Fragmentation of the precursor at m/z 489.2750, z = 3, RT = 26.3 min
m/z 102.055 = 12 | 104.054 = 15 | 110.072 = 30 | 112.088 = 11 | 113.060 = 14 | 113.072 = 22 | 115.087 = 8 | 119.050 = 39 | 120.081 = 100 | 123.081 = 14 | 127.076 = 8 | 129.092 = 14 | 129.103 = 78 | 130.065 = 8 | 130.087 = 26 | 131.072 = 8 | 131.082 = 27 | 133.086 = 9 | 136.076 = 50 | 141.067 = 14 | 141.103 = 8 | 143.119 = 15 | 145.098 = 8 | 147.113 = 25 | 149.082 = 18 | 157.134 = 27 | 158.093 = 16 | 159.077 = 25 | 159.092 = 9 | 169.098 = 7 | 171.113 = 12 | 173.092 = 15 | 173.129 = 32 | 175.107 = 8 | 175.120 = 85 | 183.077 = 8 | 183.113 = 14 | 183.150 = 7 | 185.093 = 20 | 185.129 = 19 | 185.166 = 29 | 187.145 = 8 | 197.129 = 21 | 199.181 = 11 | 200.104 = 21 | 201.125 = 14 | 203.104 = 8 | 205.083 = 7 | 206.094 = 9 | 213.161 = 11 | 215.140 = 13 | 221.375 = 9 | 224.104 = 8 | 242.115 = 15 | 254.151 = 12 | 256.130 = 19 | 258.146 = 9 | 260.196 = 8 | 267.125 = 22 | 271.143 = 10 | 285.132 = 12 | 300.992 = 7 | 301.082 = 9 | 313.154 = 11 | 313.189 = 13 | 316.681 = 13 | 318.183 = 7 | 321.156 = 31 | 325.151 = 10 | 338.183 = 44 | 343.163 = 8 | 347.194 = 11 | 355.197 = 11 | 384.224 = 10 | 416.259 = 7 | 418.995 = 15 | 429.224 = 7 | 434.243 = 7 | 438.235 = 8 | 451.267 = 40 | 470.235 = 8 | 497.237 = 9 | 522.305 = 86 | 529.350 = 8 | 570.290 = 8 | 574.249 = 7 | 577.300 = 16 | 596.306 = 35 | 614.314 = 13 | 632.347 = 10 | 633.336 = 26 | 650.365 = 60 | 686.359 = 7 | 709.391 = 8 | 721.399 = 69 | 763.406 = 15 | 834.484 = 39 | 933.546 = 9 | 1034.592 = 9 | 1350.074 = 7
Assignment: GTTTATVLAQAIYR (99%)
PTMs: none
Theoretical neutral mass: 1464.7936 Da
Mass error: +6.5 ppm
Intensity explained: 38%
Protein match: Chaperonin GroEL (groEL, A0A0K2G9S5)
Residues: 87-100
Taxon: Nitrospira moscoviensis
Neutral mass: 1464.803 Da
Ions assigned:
m/z 112.088: imm R-NH3
m/z 131.082: a2
m/z 136.076: imm Y
m/z 141.067: b2-H2O
m/z 158.093: y1-NH3
m/z 159.077: b2
m/z 175.120: y1
m/z 242.115: b3-H2O
m/z 271.143: AQA internal
m/z 313.189: LAQ internal
m/z 321.156: y2-NH3
m/z 338.183: y2
m/z 343.163: b4-H2O
m/z 384.224: LAQA internal
m/z 434.243: y3-NH3
m/z 451.267: y3
m/z 522.305: y4
m/z 614.314: b7-H2O
m/z 633.336: y5-NH3
m/z 650.365: y5
m/z 721.399: y6
m/z 834.484: y7
m/z 933.546: y8
m/z 1034.592: y9

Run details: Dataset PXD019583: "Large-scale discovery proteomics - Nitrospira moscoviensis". The sample derives from Nitrospira moscoviensis. The proteins had been digested by trypsin. The measurements were made on Q Exactive.